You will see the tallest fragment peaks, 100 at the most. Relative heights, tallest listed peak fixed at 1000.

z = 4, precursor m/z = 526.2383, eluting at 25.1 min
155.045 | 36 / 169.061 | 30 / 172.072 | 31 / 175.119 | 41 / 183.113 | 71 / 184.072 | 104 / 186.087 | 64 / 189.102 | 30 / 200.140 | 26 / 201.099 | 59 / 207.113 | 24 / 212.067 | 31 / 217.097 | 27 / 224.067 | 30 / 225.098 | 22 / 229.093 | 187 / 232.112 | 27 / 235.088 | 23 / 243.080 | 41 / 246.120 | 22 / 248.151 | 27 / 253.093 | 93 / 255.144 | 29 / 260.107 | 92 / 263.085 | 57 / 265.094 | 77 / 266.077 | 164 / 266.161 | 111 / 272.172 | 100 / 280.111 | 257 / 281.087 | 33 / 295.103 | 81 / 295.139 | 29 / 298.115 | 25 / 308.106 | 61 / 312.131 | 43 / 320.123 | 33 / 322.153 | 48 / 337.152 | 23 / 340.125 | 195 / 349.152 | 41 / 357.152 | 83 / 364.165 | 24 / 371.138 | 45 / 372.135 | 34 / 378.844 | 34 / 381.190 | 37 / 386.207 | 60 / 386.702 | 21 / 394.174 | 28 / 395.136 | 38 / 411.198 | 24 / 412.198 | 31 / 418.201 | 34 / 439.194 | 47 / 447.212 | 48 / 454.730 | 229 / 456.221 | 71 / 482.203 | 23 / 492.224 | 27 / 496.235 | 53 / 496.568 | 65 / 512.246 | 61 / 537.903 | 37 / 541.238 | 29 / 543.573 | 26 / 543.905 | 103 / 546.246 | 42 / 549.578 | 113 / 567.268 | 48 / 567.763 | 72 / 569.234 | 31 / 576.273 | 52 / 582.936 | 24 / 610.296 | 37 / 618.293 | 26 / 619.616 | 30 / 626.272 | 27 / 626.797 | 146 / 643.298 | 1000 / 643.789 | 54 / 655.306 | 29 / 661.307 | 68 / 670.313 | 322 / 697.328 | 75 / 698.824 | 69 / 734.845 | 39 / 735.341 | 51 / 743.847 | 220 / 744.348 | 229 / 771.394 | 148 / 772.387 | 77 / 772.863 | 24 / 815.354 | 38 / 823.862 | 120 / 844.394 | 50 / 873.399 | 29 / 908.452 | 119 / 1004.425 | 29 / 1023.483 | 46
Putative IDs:
1) [Carbamidomethyl]-NGQVC[Carbamidomethyl]FSTQDHKPC[Carbamidomethyl]NPR - fair
Neutral mass: 2100.924 Da
Peak labels: y5 643.298, y11(2+) 670.313, internal C[Carbamidomethyl]F-28 280.111, y7(2+) 454.730, y12(2+) iso1 744.348, y12(2+) 743.847, b3-17 340.125, b2 229.093, y6 771.394, y10(2+) 626.797, y13(2+) 823.862, y7 908.452, y13(3+) 549.578, internal HK 266.161, y2 272.172, internal DH 253.093, internal VC[Carbamidomethyl] 260.107, b3 357.152, y9-17(2+) 567.763, b4 456.221, y11-18(2+) 661.307, y12(3+) iso1 496.568, internal GQ 186.087, internal C[Carbamidomethyl]F 308.106, y8(2+) 512.246, a2 201.099, y12(3+) 496.235, y9(2+) 576.273, y12-17(2+) 735.341, y9-18(2+) 567.268, y11(3+) 447.212, y5(2+) 322.153, b4-17 439.194, y8 1023.483, y4 546.246, y1 175.119, y12-18(2+) 734.845, internal C[Carbamidomethyl]FS 395.136, y13-17(2+) 815.354, internal DHK 381.190, internal PC[Carbamidomethyl]N 372.135, y10(3+) 418.201, b1 172.072, b2-17 212.067, y14(2+) 873.399, y2-17 255.144, internal VC[Carbamidomethyl]-28 232.112, y5-17 626.272, internal TQDH 482.203, internal DH-28 225.098

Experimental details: The sample material stems from Homo sapiens. Sample details: strain: HepG2; material: cells; genotype: overexpression of Flag/SBP-tagged PHF2; extract: anti-Flag affinity pull-down; treatment: bait: Flag/SBP-PHF2. Enzyme: trypsin. The fragmentation method was HCD, and the measurements were made on Q Exactive.